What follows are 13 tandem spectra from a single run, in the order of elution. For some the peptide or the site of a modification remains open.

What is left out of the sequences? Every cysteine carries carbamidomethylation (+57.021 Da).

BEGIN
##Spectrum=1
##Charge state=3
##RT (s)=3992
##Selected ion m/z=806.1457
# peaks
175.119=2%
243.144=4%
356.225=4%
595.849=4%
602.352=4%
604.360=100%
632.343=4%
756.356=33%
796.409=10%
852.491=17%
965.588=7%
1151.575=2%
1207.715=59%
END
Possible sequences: unassigned

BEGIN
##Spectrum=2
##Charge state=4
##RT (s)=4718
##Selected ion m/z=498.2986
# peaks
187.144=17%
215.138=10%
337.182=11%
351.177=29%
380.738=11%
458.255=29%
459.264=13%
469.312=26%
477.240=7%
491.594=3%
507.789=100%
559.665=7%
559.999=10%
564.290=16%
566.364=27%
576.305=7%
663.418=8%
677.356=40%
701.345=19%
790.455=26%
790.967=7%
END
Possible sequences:
#1 ITPPPAARPEVVPPPPPKK picked at isotope +2 | 90%
Calculated monoisotopic mass: 1987.1619 Da
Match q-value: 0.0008
Order taken from the database: I1-T2, P4-V12, P16-K19
What each peak is: 469.312 [y4]; 566.364 [y5 +P]; 663.418 [y6 +P]; 380.738 [y7++ +P]; 559.665 [y16+++]; 215.138 [b2 +IT]; 187.144 [a2]; 559.999 [y16+++ iso1]

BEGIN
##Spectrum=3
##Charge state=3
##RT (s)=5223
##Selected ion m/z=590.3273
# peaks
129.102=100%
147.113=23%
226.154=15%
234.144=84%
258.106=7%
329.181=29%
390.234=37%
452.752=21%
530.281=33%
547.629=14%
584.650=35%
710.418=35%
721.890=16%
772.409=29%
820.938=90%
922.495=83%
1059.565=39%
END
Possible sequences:
#1 KPTGINVHGYLTVNGAK | 90%
Calculated monoisotopic mass: 1767.9632 Da
Order taken from the database: G4-V7, Y10-A16
What each peak is: 147.113 [y1 +K]; 922.495 [y9]; 1059.565 [y10 +H]; 530.281 [y10++]; 721.890 [y14++]; 772.409 [y15++ +T]; 820.938 [y16++ +P]; 547.629 [y16+++]; 226.154 [b2 +KP]; 710.418 [b7]; 452.752 [b9++ +HG]; 129.102 [y1-H2O]; 584.650 [parent-NH3+++]

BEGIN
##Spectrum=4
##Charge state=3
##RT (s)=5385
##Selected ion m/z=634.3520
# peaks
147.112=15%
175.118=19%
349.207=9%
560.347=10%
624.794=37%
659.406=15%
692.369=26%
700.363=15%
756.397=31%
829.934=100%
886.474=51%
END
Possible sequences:
#1 KLFQSFRPPVPGPHHR picked at isotope +1 | 90%
Calculated monoisotopic mass: 1899.0380 Da
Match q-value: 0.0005
Order taken from the database: S5-V10, P11-H15
What each peak is: 175.118 [y1 +R]; 700.363 [y6]; 692.369 [y12++]; 756.397 [y13++ +Q]; 829.934 [y14++ +F]; 886.474 [y15++ +L]

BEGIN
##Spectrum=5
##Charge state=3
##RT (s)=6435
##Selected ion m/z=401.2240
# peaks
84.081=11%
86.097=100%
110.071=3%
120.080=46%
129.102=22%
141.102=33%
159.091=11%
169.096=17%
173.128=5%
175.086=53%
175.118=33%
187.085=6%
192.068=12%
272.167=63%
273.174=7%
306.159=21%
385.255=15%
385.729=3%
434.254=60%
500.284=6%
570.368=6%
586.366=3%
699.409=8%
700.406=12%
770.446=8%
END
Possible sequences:
#1 FWPAEGKPLR picked at isotope +1 | 99%
Calculated monoisotopic mass: 1199.6451 Da
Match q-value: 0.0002
Order taken from the database: F1-W2, G6-K7, P8-L9
What each peak is: 175.118 [y1 +R]; 385.255 [y3 +PL]; 570.368 [y5 +GK]; 699.409 [y6 +E]; 770.446 [y7 +A]; 385.729 [y7++]; 434.254 [y8++ +P]; 306.159 [a2]; 141.102 [int(PA-CO)]; 169.096 [int(PA)]; 84.081 [immonium K-NH3]; 86.097 [immonium L/I]; 120.080 [immonium F]; 159.091 [immonium W]

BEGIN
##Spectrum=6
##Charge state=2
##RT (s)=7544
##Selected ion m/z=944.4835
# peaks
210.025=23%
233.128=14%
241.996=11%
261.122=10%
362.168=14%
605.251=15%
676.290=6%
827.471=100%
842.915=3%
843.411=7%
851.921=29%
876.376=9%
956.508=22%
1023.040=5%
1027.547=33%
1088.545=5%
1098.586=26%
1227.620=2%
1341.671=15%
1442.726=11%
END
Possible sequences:
#1 AIPYTNEAAEPGSVAQIR picked at isotope +1 | 90%
Calculated monoisotopic mass: 1885.9534 Da
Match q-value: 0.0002
Order taken from the database: A1-I2, P3-Y4, P11-R18
What each peak is: 827.471 [y8]; 956.508 [y9 +E]; 1027.547 [y10 +A]; 1098.586 [y11 +A]; 1227.620 [y12 +E]; 1341.671 [y13 +N]; 1442.726 [y14 +T]; 851.921 [y16++ +PY]; 842.915 [y16-H2O++]; 843.411 [y16-NH3++]; 233.128 [int(PY-CO)]; 261.122 [int(PY)]; 362.168 [int(PYT)]; 605.251 [int(PYTNE)]; 676.290 [int(PYTNEA)]

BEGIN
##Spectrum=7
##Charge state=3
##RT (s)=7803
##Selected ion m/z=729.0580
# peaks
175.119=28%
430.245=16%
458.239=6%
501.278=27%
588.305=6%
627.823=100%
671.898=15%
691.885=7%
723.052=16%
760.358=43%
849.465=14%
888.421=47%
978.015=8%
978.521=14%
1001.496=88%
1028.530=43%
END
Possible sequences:
#1 KTEQSLDLESLPAEQAIRR picked at isotope +1 | 90%
Calculated monoisotopic mass: 2183.1546 Da
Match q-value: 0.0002
Order taken from the database: E3-Q4, S5-D7, E9-R18
What each peak is: 175.119 [y1 +R]; 691.885 [y12++]; 849.465 [y15++ +SLD]; 978.015 [y17++ +EQ]; 1028.530 [y18++ +T]; 458.239 [b8++]; 723.052 [parent-NH3+++]; 978.521 [y17++ iso1]

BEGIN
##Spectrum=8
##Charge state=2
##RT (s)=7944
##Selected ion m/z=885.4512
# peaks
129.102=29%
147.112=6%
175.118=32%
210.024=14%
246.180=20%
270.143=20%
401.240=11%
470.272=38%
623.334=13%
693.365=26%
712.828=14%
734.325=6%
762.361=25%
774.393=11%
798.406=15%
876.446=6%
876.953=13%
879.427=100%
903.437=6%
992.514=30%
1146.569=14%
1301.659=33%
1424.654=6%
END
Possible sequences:
#1 RMMELIEKDYDVVK picked at isotope +1 | 90%
Calculated monoisotopic mass: 1767.8899 Da
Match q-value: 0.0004
Order taken from the database: R1-I6, K8-D9, Y10-D11
What each peak is: 147.112 [y1 +K]; 246.180 [y2 +V]; 623.334 [y5 +YDV]; 774.393 [b6]; 903.437 [b7 +E]; 1146.569 [b9 +KD]; 1424.654 [b11 +YD]; 712.828 [b11++]; 762.361 [b12++ +V]; 129.102 [y1-H2O]; 876.446 [parent-NH3++]; 876.953 [parent-NH3++ iso1]

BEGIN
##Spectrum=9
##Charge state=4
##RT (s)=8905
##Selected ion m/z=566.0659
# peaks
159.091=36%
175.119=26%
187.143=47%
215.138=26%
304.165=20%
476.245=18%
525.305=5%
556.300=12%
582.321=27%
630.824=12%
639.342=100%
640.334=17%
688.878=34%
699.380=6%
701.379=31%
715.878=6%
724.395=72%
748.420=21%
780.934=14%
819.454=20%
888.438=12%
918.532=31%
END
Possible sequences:
#1 WSQALLIAVNNGSAHVAPVRR picked at isotope +2 | 90%
Calculated monoisotopic mass: 2258.2396 Da
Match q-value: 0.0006
Order taken from the database: W1-L6, G12-R20
What each peak is: 175.119 [y1 +R]; 525.305 [y10++]; 582.321 [y11++ +N]; 639.342 [y12++ +N]; 688.878 [y13++ +V]; 724.395 [y14++ +A]; 780.934 [y15++ +I]; 699.380 [b6]; 630.824 [y12-NH3++]; 715.878 [y14-NH3++]; 159.091 [immonium W]

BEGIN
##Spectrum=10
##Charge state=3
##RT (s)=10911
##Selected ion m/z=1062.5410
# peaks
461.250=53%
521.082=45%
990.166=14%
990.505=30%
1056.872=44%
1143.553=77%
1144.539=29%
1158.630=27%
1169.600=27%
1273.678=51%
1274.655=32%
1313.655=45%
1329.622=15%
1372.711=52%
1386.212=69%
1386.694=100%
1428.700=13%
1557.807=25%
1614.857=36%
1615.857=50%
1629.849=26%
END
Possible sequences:
#1 VAYSGAHDATVAWVQAGKVDGGVLNASVWQK picked at isotope +1 | 60%
What each peak is: 461.250 [y3 +WQK]; 1158.630 [y11]; 1273.678 [y12 +D]; 1372.711 [y13 +V]; 1143.553 [b12]; 1329.622 [b13 +W]; 1428.700 [b14 +V]

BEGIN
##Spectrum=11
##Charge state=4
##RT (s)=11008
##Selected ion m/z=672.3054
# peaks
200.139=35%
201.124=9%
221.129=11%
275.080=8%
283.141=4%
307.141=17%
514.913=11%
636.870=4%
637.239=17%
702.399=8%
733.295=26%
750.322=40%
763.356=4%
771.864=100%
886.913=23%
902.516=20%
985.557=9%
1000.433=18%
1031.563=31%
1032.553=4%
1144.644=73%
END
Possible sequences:
#1 CNFTNLYTEPANFLSHNAHFCK picked at isotope +1 | 90%
Calculated monoisotopic mass: 2684.1900 Da
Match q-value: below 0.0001
Order taken from the database: C1-N2, F3-N5, T8-E9, P10-L14, S15-F20, C21-K22
What each peak is: 307.141 [y2 +CK]; 1000.433 [y8]; 771.864 [y13++]; 514.913 [y13+++]; 886.913 [y15++ +TE]; 275.080 [b2 +CN]; 637.239 [b5 +FTN]; 750.322 [b6 +L]; 763.356 [y13-NH3++]; 733.295 [b6-NH3]; 201.124 [int(LS)]; 283.141 [int(PAN)]

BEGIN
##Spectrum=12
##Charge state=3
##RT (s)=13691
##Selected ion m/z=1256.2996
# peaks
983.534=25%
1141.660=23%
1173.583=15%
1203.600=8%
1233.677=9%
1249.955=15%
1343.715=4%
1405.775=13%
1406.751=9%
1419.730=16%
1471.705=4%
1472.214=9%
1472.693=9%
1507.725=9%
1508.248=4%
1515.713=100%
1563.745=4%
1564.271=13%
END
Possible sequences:
#1 GTGPGGLVLAGHSDTVPYDEQLWASDPLKLIETDGR picked at isotope +2 | 60%
What each peak is: 1141.660 [y10]; 1343.715 [y12 +SD]; 1173.583 [y20++]; 1471.705 [y26++]; 1563.745 [y28++ +LA]; 1419.730 [b16]; 1249.955 [parent-NH3+++]; 1472.214 [y26++ iso1]

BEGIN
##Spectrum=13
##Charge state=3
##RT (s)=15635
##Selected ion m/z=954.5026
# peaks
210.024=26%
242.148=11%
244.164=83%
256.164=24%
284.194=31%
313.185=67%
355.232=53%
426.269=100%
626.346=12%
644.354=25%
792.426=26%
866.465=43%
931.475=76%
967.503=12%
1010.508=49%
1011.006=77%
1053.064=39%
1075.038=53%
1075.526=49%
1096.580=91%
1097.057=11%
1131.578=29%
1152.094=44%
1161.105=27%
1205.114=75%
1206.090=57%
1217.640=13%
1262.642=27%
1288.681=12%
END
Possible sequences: no peptide assigned

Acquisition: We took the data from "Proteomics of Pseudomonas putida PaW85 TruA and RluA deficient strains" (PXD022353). Biological source: Pseudomonas putida KT2440. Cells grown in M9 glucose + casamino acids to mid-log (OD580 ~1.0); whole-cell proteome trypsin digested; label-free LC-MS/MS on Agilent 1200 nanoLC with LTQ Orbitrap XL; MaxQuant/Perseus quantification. Conditions of this sample: strain: PaW85 (KT2440 isogenic); material: whole cells; genotype: rluA deletion; medium: M9 glucose + casamino acids; time: mid-log phase. Digestion: trypsin. Measurements were performed with LTQ Orbitrap XL as the instrument.